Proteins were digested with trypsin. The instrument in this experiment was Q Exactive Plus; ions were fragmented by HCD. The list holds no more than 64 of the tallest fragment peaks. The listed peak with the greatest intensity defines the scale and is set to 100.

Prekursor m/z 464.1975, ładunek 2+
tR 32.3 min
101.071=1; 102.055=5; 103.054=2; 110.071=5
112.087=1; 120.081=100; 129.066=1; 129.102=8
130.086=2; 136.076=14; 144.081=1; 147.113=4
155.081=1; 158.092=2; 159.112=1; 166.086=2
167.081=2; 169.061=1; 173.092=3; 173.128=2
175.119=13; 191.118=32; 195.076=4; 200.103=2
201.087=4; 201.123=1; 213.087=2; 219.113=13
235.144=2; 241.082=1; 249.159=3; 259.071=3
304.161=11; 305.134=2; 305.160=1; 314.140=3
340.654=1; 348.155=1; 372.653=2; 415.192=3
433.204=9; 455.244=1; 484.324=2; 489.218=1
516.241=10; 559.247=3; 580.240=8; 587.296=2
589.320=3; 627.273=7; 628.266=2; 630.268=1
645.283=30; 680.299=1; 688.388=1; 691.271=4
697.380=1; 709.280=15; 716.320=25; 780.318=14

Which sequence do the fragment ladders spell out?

Precursor record: m/z 464.1975 | charge 2+ | neutral mass 926.380 Da.

Stepping through the y ions from the C-terminus, beginning from water plus a proton (19.018):
y1 175.119: +156.101 = R
y2 304.161: +129.042 = E
y3 433.204: +129.043 = E
y4 580.240: +147.036 = M(+15.99)
y5 709.280: +129.040 = E
y6 780.318: +71.038 = A
Last y ion to MH+: 147.07 = F

Reading the b ions from the N-terminus, with a proton (1.007) as the start:
b2 219.113: +218.106 = a gap, perhaps A + F
b3 348.155: +129.042 = E

The assignment is FAEM[Oxidation]EER, and calculation gives its mass as 926.380 Da.

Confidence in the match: secure
Assigned peaks: 175.119: y1 +R | 304.161: y2 +E | 433.204: y3 +E | 580.240: y4 +M[Oxidation] | 709.280: y5 +E | 780.318: y6 +A | 219.113: b2 +FA | 348.155: b3 +E | 158.092: y1-NH3 | 415.192: y3-H2O | 516.241: y4-CH4SO | 645.283: y5-CH4SO | 691.271: y5-H2O | 716.320: y6-CH4SO | 191.118: a2 | 173.092: AE-CO internal | 201.087: AE internal | 102.055: immonium E | 112.087: immonium R-NH3 | 120.081: immonium F